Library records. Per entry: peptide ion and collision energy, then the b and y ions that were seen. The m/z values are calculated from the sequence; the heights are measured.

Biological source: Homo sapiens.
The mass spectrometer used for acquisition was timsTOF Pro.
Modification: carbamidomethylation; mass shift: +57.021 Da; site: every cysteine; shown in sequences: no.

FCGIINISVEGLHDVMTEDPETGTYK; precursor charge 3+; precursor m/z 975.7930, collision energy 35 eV
mz:308.1064 int:71 = b_2
mz:310.1761 int:88 = y_2
mz:468.2453 int:33 = y_4
mz:478.2119 int:42 = b_4
mz:591.2960 int:38 = b_5
mz:698.3356 int:23 = y_6
mz:705.3389 int:56 = b_6
mz:720.8688 int:84 = b_13^2
mz:795.3883 int:75 = y_7
mz:818.4229 int:44 = b_7
mz:827.9165 int:83 = b_15^2
mz:896.9066 int:48 = y_16^2
mz:961.4279 int:100 = y_17^2
mz:1004.5234 int:38 = b_9
mz:1111.0201 int:46 = y_20^2

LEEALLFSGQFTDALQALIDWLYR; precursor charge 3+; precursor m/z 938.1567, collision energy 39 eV
mz:338.1823 int:100 = y_2
mz:451.2664 int:80 = y_3
mz:556.2977 int:43 = b_5
mz:669.3818 int:56 = b_6
mz:752.3726 int:56 = y_5
mz:816.4502 int:29 = b_7
mz:865.4567 int:36 = y_6
mz:903.4822 int:46 = b_8
mz:978.5407 int:22 = y_7
mz:1049.5779 int:31 = y_8
mz:1285.6681 int:38 = y_22^2

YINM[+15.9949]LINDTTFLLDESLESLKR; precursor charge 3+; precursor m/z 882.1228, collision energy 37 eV
mz:277.1547 int:76 = b_2
mz:416.7480 int:100 = y_7^2
mz:503.3300 int:37 = y_4
mz:538.2330 int:80 = b_4
mz:595.3248 int:89 = y_10^2
mz:632.3726 int:50 = y_5
mz:651.3171 int:61 = b_5
mz:725.4010 int:75 = y_12^2
mz:745.4567 int:69 = y_6
mz:764.4011 int:67 = b_6
mz:775.9249 int:56 = y_13^2
mz:883.9622 int:45 = y_15^2
mz:993.4710 int:54 = b_8
mz:997.5257 int:70 = y_17^2
mz:1054.0677 int:32 = y_18^2
mz:1076.5582 int:35 = y_9
mz:1127.5854 int:8 = y_19^2
mz:1184.6068 int:99 = y_20^2
mz:1189.6423 int:79 = y_10

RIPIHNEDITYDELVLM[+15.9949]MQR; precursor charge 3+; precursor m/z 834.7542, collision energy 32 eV
mz:303.1775 int:53 = y_2
mz:366.2192 int:72 = b_6^2
mz:434.2180 int:39 = y_3
mz:453.7486 int:51 = y_7^2
mz:480.3293 int:29 = b_4
mz:488.2540 int:56 = b_8^2
mz:544.7960 int:48 = b_9^2
mz:581.2534 int:28 = y_4
mz:595.3198 int:44 = b_10^2
mz:617.3882 int:39 = b_5
mz:657.3151 int:37 = y_10^2
mz:676.8515 int:33 = b_11^2
mz:694.3375 int:40 = y_5
mz:734.3650 int:100 = b_12^2
mz:793.4059 int:41 = y_6
mz:798.8863 int:38 = b_13^2
mz:855.4283 int:34 = b_14^2
mz:860.4737 int:16 = b_7
mz:904.9625 int:40 = b_15^2
mz:906.4899 int:8 = y_7
mz:943.4371 int:11 = y_15^2
mz:961.5045 int:59 = b_16^2
mz:1035.0222 int:35 = b_17^2
mz:1035.5326 int:4 = y_8
mz:1088.5847 int:31 = b_9
mz:1100.5425 int:45 = b_18^2
mz:1117.0350 int:10 = y_18^2
mz:1150.5594 int:29 = y_9
mz:1164.5718 int:9 = b_19^2
mz:1414.6705 int:5 = y_11

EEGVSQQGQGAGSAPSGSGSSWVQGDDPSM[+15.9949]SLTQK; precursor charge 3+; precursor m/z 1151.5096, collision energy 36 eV
mz:376.2191 int:71 = y_3
mz:576.3351 int:75 = y_5
mz:711.3325 int:100 = y_13^2
mz:758.3315 int:69 = b_7
mz:804.3721 int:83 = y_14^2
mz:891.4042 int:47 = y_16^2
mz:991.9417 int:81 = y_19^2
mz:1071.4701 int:34 = b_11
mz:1191.5293 int:57 = y_24^2

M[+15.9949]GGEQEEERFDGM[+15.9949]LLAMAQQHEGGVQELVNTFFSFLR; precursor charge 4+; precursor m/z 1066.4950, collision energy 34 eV
mz:288.2030 int:45 = y_2
mz:669.3719 int:54 = y_5
mz:877.8716 int:52 = b_15^2
mz:1031.5309 int:19 = y_8
mz:1062.4156 int:35 = b_9
mz:1078.4583 int:100 = b_19^2
mz:1130.5994 int:12 = y_9

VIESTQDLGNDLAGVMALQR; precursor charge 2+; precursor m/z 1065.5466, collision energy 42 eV
mz:213.1598 int:28 = b_2
mz:303.1775 int:55 = y_2
mz:342.2024 int:71 = b_3
mz:416.2616 int:52 = y_3
mz:429.2344 int:18 = b_4
mz:487.2987 int:37 = y_4
mz:530.2820 int:24 = b_5
mz:618.3392 int:73 = y_5
mz:658.3406 int:44 = b_6
mz:717.4076 int:22 = y_6
mz:773.3676 int:69 = b_7
mz:774.4291 int:96 = y_7
mz:845.4662 int:100 = y_8
mz:886.4517 int:38 = b_8
mz:943.4731 int:22 = b_9
mz:958.5502 int:22 = y_9
mz:1057.5160 int:20 = b_10
mz:1073.5771 int:32 = y_10
mz:1172.5430 int:16 = b_11
mz:1187.6201 int:18 = y_11
mz:1244.6416 int:58 = y_12
mz:1285.6271 int:8 = b_12
mz:1356.6642 int:15 = b_13
mz:1357.7257 int:13 = y_13
mz:1413.6857 int:3 = b_14
mz:1472.7526 int:14 = y_14
mz:1512.7540 int:20 = b_15
mz:1600.8112 int:12 = y_15